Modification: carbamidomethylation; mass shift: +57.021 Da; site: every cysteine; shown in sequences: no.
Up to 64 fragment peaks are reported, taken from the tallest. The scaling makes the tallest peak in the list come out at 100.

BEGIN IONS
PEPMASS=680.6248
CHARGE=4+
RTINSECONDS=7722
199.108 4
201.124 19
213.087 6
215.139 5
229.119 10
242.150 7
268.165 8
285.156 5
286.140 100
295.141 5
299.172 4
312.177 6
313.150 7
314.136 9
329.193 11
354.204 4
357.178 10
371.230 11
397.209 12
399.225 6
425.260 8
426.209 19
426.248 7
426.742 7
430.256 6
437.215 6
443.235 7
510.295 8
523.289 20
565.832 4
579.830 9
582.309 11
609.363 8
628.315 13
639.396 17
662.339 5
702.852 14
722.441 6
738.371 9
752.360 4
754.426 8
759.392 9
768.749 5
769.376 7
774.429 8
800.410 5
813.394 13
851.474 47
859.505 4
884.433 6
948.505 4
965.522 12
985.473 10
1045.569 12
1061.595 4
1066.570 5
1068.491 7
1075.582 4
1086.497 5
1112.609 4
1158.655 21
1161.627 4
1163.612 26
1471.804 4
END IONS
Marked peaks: 199.108 int PT; 201.124 int ID-CO; 213.087 int PD; 215.139 int TL; 229.119 int ID; 268.165 int LPG; 286.140 b3; 295.141 int PTN-H2O; 312.177 y2; 313.150 int PTN; 314.136 int PDT; 371.230 a4; 397.209 int PGLE; 399.225 b4; 425.260 y3; 426.248 y7++; 437.215 int IHAD; 510.295 int PGLEL; 582.309 y10++; 609.363 int PGLELV; 639.396 y5; 754.426 y6; 774.429 y21+++; 800.410 y14++; 851.474 y7; 948.505 y8-NH3; 965.522 y8; 1066.570 y9; 1075.582 y19-NH3++; 1112.609 y20++; 1163.612 y10
What it could be:
1. GIDLPGLELVIHADLPTNPDTLLHR - very strong
Calculated monoisotopic mass: 2718.4705 Da; Precursor error: -0.1 ppm; Backbone bonds with an ion: 12 of 24; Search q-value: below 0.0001; Stretches of unproven order: G1-D3, G6-I11, H12-L15, T21-L22, H24-R25

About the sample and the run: Source organism: Paracoccus denitrificans PD1222. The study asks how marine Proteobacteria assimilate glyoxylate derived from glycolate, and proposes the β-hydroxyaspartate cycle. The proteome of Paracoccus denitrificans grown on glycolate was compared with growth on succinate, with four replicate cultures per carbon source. Sample details: strain: PD1222; material: cells; time: mid-exponential phase; extract: SDS lysate, tryptic peptides (SP3). The digesting enzyme was trypsin. Instrument | Q Exactive.